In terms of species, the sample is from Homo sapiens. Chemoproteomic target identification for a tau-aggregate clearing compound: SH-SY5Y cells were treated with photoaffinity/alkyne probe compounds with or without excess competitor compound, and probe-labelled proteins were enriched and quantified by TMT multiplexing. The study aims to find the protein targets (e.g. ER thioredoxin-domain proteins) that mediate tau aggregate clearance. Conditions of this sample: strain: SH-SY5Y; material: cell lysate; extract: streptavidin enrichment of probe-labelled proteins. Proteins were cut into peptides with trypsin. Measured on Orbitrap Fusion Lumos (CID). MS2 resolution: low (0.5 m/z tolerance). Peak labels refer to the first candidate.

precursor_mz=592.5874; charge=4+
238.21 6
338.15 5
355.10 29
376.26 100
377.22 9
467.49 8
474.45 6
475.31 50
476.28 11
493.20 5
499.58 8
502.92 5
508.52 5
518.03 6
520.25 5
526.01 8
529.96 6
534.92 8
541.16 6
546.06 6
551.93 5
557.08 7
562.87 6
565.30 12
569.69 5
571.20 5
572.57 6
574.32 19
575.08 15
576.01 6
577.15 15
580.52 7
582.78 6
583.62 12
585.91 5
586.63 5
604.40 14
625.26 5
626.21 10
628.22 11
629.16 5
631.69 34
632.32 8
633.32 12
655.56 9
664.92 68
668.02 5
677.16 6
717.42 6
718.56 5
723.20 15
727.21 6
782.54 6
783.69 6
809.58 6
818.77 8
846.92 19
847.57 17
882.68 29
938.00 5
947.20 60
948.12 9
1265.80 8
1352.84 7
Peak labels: 238.21 -> y2++ | 376.26 -> y1 | 377.22 -> y1 M+1 | 475.31 -> y2 | 476.28 -> y2 M+1 | 508.52 -> y7++ | 520.25 -> b9++ | 551.93 -> y8++ | 571.20 -> b5 | 577.15 -> b10++ | 604.40 -> y3 | 633.32 -> b11++ | 664.92 -> y10++ | 668.02 -> b12-H2O++ | 677.16 -> b12++ | 723.20 -> y17+++ | 809.58 -> b14-H2O++ | 818.77 -> b14++ | 846.92 -> b15++ | 882.68 -> b16++ | 938.00 -> b17-H2O++ | 947.20 -> b17++ | 1265.80 -> b11 | 1352.84 -> b12
Putative IDs: {"SLQELFLAHILSPWGAEVK[+229.1629]": 0.99}
Elemental formula: C109[13C]4H176N25[15N]O29
Theoretical neutral mass: 2366.3201 Da
Mass error: +0.2 ppm
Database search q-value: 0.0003
Protein: Poly [ADP-ribose] polymerase 1 (PARP1, P09874)
Protein positions: 468-486
Order not fixed by the main ion series: S1-L2, Q3-L5, F6-H9, P13-W14